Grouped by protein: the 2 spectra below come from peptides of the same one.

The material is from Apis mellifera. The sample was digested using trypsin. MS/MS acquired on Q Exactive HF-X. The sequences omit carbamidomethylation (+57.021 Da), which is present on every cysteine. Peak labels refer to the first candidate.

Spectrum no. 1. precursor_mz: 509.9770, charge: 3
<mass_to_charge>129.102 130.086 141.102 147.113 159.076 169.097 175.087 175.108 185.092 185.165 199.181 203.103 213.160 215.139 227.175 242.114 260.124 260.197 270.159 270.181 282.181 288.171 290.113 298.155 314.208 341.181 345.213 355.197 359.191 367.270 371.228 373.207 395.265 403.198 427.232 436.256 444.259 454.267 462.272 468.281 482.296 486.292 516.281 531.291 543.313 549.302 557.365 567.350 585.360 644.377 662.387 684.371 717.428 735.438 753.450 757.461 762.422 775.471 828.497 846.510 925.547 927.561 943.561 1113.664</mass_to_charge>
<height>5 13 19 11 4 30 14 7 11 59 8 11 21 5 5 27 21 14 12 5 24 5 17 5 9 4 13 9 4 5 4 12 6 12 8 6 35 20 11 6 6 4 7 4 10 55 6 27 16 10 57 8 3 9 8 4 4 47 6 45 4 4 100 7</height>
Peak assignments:
- 943.561: y8+
- 185.165: a2+
- 662.387: y5+
- 549.302: y4+
- 775.471: y6+
- 846.510: y7+
- 444.259: y3-H2O+
- 169.097: PA internal
- 567.350: b6-H2O+
- 242.114: TTG-H2O internal
- 282.181: LPA internal
- 213.160: b2+
- 260.124: TTG internal
- 454.267: b5-H2O+
- 141.102: PA-CO internal
- 290.113: SW(ox) internal
- 585.360: b6+
- 260.197: y2+
- 130.086: y1-NH3+
- 403.198: ISW(ox) internal
- 373.207: LTTG internal
- 462.272: y3+
- 185.092: TT-H2O internal
- 147.113: y1+
- 203.103: TT internal
- 644.377: y5-H2O+
- 735.438: b8-H2O+
- 314.208: b3+
- 199.181: LI-CO internal
- 753.450: b8+
- 684.371: PALISW(ox) internal
- 516.281: LISW(ox) internal
- 175.108: TT-CO internal
- 1113.664: y10+
- 395.265: LPAL internal
- 482.296: PALIS internal
- 828.497: y7-H2O+
- 557.365: a6+
- 215.139: LT internal
- 129.102: y1-H2O+
- 227.175: LI internal
- 531.291: y4-H2O+
- 757.461: y6-H2O+
- 159.076: TG internal
- 925.547: y8-H2O+
Likeliest peptide: VLTTGLPALISW(ox)IK
Match confidence: 90%

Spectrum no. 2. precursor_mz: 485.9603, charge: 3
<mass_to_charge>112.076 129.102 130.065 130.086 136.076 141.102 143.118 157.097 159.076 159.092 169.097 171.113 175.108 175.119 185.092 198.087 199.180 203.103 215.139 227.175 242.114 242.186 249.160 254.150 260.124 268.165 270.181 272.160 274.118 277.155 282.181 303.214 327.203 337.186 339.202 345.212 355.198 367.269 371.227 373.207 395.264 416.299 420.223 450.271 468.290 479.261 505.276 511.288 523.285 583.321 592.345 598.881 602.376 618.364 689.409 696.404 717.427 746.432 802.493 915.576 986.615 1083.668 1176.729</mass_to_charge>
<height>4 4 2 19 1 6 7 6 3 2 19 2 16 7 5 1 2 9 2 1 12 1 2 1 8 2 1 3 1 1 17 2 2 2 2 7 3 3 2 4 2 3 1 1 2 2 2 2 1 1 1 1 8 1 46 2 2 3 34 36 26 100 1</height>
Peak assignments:
- 1083.668: y9+
- 689.409: y5+
- 915.576: y7+
- 802.493: y6+
- 986.615: y8+
- 169.097: PA internal
- 282.181: LPA internal
- 175.108: a2+
- 242.114: b3-H2O+
- 203.103: b2+
- 602.376: y4+
- 260.124: b3+
- 175.119: y1+
- 345.212: y5++
- 143.118: GL-CO internal
- 141.102: PA-CO internal
- 185.092: b2-H2O+
- 373.207: b4+
- 416.299: y3+
- 272.160: TGL internal
- 159.076: TG internal
- 355.198: b4-H2O+
- 395.264: LPAL internal
- 339.202: GLPA internal
- 303.214: y2+
- 199.180: LI-CO internal
- 159.092: Imm-W
- 268.165: GLP internal
- 171.113: GL internal
- 242.186: IK internal
- 274.118: SW internal
- 254.150: TGL-H2O internal
- 598.881: y10++
- 523.285: b6-H2O+
- 227.175: LI internal
Likeliest peptide: TTGLPALISWIKR
Match confidence: 99%

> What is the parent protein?
Melittin (MELT, P01501).

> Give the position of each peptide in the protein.
VLTTGLPALISWIK (51-64), TTGLPALISWIKR (53-65).

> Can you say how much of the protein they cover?
15 of 70 residues; coverage 21%.